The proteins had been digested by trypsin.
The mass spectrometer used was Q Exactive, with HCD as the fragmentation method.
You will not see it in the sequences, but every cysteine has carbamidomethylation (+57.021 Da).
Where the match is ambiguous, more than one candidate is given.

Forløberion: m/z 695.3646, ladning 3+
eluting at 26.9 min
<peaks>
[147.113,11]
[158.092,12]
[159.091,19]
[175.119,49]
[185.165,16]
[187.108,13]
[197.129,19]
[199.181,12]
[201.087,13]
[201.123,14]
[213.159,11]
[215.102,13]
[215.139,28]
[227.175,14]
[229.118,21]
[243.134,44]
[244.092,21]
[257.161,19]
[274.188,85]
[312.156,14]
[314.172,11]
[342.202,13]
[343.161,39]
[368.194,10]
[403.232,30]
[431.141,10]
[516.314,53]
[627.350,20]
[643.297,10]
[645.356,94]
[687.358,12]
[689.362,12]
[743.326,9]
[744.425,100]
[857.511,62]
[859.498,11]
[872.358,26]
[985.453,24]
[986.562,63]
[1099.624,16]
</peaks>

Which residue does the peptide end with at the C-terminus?
Arginine, written R.

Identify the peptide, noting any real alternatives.
VDQVDDAELLELVELEVR
Match confidence: 99%

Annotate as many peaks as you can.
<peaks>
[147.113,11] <unassigned>
[158.092,12] <y1-NH3>
[159.091,19] <unassigned>
[175.119,49] <y1>
[185.165,16] <internal LV-CO>
[187.108,13] <a2>
[197.129,19] <unassigned>
[199.181,12] <internal LL-CO>
[201.087,13] <internal AE>
[201.123,14] <internal VE-CO>
[213.159,11] <internal LV>
[215.102,13] <b2>
[215.139,28] <internal EL-CO>
[227.175,14] <internal LL>
[229.118,21] <internal VE>
[243.134,44] <internal EL>
[244.092,21] <internal DQ>
[257.161,19] <y2-NH3>
[274.188,85] <y2>
[312.156,14] <unassigned>
[314.172,11] <y5-H2O++>
[342.202,13] <internal ELV>
[343.161,39] <b3>
[368.194,10] <unassigned>
[403.232,30] <y3>
[431.141,10] <internal DDAE>
[516.314,53] <y4>
[627.350,20] <y5-H2O>
[643.297,10] <unassigned>
[645.356,94] <y5>
[687.358,12] <unassigned>
[689.362,12] <prec-H2O+++>
[743.326,9] <b7>
[744.425,100] <y6>
[857.511,62] <y7>
[859.498,11] <unassigned>
[872.358,26] <b8>
[985.453,24] <b9>
[986.562,63] <y8>
[1099.624,16] <y9>
</peaks>

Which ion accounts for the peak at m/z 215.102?
m/z 215.102 is due to b2, that is, the first 2 residues (VD), charge 1+.

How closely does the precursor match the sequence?
The calculated m/z comes out at 695.3634, for an error of +1.7 ppm.

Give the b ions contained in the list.
b2, b3, b7, b8 and b9.